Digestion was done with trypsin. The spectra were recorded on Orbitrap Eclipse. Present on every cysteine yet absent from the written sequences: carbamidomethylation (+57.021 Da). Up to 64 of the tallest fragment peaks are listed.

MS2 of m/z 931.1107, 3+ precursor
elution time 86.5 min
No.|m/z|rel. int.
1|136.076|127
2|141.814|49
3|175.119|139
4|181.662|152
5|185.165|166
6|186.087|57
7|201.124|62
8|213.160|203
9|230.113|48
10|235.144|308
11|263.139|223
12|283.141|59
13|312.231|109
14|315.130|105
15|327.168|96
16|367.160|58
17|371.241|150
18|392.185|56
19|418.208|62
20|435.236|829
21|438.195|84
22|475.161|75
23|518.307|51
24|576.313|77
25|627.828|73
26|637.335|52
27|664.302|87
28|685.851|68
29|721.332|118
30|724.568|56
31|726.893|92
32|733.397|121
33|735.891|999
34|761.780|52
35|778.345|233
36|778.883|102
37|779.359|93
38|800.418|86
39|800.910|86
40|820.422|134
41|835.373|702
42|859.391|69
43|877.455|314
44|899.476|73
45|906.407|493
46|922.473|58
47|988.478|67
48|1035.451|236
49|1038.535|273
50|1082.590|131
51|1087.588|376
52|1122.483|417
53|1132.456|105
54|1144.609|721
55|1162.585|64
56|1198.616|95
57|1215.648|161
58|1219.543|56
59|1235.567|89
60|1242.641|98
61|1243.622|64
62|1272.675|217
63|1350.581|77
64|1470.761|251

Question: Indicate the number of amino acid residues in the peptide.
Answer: Length: 29 residues.

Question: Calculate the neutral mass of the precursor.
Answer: Take the m/z, subtract 1.00728, multiply what remains by 3, and you get 2790.310 Da.

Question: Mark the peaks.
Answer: 175.119 -> y1; 435.236 -> y3; 664.302 -> y6; 721.332 -> y7; 778.345 -> y8; 835.373 -> y9; 906.407 -> y10; 1035.451 -> y11; 1122.483 -> y12; 1235.567 -> y13; 1350.581 -> y14; 213.160 -> b2; 312.231 -> b3; 1082.590 -> b11; 1242.641 -> b12; 685.851 -> b14^2+; 778.883 -> b16^2+; 418.208 -> y3-17; 185.165 -> a2; 186.087 -> AGG internal; 201.124 -> LS internal; 315.130 -> AGAD internal; 136.076 -> immonium Y

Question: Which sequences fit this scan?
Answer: LVVLGHTGGTFCAGADLSEAGGGGGDPYR - firm
Further peaks fit a co-eluting peptide: YVEPTGAGPLGSGTGFPVR, charge 2, m/z 931.48; its peaks: 263.139 -> b2; 371.241 -> y3; 392.185 -> b3; 518.307 -> y4; 733.397 -> y7; 877.455 -> y9; 1087.588 -> y11; 1144.609 -> y12; 1215.648 -> y13; 1272.675 -> y14